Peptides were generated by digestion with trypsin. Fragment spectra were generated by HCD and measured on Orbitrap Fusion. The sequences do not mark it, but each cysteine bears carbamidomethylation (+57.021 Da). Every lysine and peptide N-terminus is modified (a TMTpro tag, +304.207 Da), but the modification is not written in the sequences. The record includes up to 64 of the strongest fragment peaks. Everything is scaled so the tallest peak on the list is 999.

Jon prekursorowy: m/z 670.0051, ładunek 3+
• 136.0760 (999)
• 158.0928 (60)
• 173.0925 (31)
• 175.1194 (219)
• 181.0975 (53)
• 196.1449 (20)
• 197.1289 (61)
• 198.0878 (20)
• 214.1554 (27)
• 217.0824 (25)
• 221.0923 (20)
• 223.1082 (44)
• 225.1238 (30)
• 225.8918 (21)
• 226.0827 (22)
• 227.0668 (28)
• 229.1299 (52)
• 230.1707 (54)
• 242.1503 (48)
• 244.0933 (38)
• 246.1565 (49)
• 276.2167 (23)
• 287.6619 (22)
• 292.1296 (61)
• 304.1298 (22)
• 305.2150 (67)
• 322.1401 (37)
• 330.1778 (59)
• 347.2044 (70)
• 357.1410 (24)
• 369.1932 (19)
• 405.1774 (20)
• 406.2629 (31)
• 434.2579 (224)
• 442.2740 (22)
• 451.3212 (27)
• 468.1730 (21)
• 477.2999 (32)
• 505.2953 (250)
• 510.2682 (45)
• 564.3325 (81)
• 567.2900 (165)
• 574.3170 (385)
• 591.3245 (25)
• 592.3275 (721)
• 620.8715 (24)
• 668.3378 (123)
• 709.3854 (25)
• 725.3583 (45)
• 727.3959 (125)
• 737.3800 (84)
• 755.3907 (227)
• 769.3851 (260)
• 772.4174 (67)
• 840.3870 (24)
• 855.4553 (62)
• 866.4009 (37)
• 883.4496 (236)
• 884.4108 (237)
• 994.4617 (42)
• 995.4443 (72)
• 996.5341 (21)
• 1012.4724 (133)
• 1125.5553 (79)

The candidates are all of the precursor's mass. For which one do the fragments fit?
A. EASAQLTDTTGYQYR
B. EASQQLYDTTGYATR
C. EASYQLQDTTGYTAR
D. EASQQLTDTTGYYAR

EASYQLQDTTGYTAR (C). Series b and y, matched ions: 4 for A, 10 for B, 16 for C and 5 for D.

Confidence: firm, 99%
Matched peaks:
ion	m/z
Y immonium	136.08
b3	592.33
b3-H2O	574.32
y7	769.39
b2	505.30
y8	884.41
b5	883.45
b4	755.39
b1	434.26
y1	175.12
y5	567.29
y9	1012.47
a4	727.40
y6	668.34
b4-H2O	737.38
a3	564.33
y10	1125.56
y9-NH3	995.44
y3	347.20
cleaved tag	305.22
a5	855.46
int. YQ	292.13
y1-NH3	158.09
y3-NH3	330.18
y2-NH3	229.13
y2	246.16
int. QL	242.15
y4	510.27
y9-H2O	994.46
int. QD	244.09
y8-H2O	866.40
int. ASY	322.14
a2	477.30
int. TA	173.09
a1	406.26
int. QL-CO	214.16
int. DT	217.08
int. ASY-H2O	304.13
b6	996.53
int. GY	221.09